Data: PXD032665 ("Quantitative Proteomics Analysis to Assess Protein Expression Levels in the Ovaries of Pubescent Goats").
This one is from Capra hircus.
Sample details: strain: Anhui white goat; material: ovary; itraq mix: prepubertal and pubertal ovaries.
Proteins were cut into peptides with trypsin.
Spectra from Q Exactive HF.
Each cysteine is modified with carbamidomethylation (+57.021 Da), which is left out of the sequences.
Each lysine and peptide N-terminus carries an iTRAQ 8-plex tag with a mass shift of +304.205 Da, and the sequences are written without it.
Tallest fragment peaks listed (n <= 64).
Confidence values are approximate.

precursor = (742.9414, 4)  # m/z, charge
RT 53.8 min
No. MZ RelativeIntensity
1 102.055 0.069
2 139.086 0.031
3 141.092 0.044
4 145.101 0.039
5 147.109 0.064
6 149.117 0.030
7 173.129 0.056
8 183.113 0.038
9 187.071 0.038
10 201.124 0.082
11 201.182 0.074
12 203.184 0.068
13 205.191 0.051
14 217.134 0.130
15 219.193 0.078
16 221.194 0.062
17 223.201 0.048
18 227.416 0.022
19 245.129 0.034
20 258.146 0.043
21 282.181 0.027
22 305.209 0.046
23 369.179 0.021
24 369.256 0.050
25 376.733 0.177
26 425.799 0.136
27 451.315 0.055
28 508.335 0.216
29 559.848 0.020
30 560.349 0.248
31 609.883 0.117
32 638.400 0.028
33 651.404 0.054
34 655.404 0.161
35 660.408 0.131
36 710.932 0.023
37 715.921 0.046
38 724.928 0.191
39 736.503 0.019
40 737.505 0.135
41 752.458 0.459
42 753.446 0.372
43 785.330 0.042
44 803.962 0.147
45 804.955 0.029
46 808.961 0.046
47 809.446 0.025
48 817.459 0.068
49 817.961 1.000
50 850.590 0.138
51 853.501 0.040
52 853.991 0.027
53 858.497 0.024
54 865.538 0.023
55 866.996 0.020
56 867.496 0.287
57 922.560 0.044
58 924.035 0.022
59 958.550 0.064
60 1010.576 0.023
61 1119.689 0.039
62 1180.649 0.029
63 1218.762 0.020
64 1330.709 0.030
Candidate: KLPGDVTEGEVISLGLPFGK
Probability correct: 99%
Alternatives: none
Modifications: only the fixed ones; Error: -1.6 ppm; Share of listed intensity explained: 80%; Bond coverage: 16 of 19; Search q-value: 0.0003
Annotated peaks: imm. E (102.06), int. VT-CO (173.13), int. VT-H2O (183.11), int. EG (187.07), int. VT (201.12), int. PF-CO (217.13), int. PF (245.13), intact tag (305.21), b1++ (369.26), y4++ (376.73), b2++ (425.80), y1+ (451.32), y2+ (508.34), b5++ (560.35), b6++ (609.88), b7-H2O++ (651.40), y3+ (655.40), b7++ (660.41), b8-H2O++ (715.92), b8++ (724.93), b1+ (737.51), y4+ (752.46), b9++ (753.45), b10-H2O++ (808.96), b10-NH3++ (809.45), b10++ (817.96), b2+ (850.59), b11-H2O++ (858.50), y5+ (865.54), y14-H2O++ (867.00), b11++ (867.50), y6+ (922.56), b12++ (924.04), b13-H2O++ (958.55), b5+ (1119.69), b6+ (1218.76)